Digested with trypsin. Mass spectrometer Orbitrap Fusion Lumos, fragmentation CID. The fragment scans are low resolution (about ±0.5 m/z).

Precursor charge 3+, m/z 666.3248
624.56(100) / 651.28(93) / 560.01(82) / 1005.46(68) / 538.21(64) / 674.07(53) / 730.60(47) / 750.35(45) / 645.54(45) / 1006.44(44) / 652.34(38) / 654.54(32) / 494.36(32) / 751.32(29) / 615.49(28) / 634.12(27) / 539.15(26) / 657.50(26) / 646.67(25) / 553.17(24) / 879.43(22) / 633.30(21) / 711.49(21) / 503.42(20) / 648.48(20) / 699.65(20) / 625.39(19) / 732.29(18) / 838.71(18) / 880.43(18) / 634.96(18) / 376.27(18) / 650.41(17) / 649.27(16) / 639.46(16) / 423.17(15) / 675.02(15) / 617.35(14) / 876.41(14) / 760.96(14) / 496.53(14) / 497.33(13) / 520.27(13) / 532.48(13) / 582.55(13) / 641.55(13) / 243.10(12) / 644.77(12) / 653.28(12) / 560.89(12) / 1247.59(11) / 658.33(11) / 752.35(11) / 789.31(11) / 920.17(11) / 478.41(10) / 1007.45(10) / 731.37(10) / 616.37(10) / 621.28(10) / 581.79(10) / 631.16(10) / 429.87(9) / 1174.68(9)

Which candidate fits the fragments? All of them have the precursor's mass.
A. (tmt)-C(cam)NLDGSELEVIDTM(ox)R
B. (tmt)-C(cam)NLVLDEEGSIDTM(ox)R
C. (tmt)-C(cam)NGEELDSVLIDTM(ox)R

A, which is (tmt)-C(cam)NLDGSELEVIDTM(ox)R.

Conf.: 99%
Peak annotations:
  624.56 b9++
  651.28 y5
  560.01 b8++
  1005.46 b7
  538.21 y4
  674.07 b10++
  730.60 b11++
  750.35 y6
  1006.44 b7 13C
  652.34 y5 13C
  494.36 b7-H2O++
  615.49 b9-H2O++
  539.15 y4 13C
  879.43 y7
  633.30 y11++ or y5-H2O
  503.42 b7++
  732.29 b4
  838.71 b13++
  423.17 y3
  617.35 b3
  876.41 b6
  1247.59 b9
  789.31 b5